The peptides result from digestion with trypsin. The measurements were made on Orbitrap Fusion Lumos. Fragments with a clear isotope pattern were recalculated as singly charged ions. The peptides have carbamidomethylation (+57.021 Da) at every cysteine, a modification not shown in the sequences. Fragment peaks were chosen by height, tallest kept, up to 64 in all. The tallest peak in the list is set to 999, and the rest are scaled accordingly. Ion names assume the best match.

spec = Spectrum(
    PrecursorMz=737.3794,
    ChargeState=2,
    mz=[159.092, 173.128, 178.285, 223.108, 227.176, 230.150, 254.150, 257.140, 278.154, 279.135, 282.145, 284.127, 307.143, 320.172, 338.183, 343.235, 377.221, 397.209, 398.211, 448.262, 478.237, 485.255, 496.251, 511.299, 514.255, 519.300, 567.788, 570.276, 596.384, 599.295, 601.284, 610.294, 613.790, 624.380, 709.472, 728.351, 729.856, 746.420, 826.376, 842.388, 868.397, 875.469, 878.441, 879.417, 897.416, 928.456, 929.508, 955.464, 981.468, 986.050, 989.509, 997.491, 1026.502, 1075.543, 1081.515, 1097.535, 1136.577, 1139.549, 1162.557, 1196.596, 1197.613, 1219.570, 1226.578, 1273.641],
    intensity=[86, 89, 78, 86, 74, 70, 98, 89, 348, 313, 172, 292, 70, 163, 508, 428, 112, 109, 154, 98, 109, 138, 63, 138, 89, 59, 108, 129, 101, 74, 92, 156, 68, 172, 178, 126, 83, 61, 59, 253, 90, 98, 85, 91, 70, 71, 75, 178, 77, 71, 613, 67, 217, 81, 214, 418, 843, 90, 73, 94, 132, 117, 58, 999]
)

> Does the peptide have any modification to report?
No, there is none to report.

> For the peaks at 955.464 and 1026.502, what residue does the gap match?
The match is alanine (A): gap 71.038, residue mass 71.037.

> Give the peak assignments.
{"278.15": "y2 +MK", "377.22": "y3 +V", "448.26": "y4 +A", "519.30": "y5 +A", "746.42": "y7 +NI", "875.47": "y8 +E", "989.51": "y9 +N", "1136.58": "y10 +F", "1273.64": "y11 +H", "338.18": "b3 +SLH", "485.26": "b4 +F", "599.30": "b5 +N", "842.39": "b7 +EN", "955.46": "b8 +I", "478.24": "b8^2", "1026.50": "b9 +A", "1097.54": "b10 +A", "1196.60": "b11 +V", "320.17": "b3-H2O", "173.13": "a2"}

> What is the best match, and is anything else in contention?
SLHFNENIAAVMK
P(correct): 99%
Other possibilities: none found

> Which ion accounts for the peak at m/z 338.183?
What appears at m/z 338.183 is b3, namely the first 3 residues (SLH), charge 1+.

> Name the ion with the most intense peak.
The peak at m/z 1273.641 belongs to y11, i.e. the last 11 residues (HFNENIAAVMK), charge 1+.

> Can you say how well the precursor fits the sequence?
-0.2 ppm, based on a calculated m/z of 737.3796.

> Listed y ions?
y2, y3, y4, y5, y7, y8, y9, y10 and y11.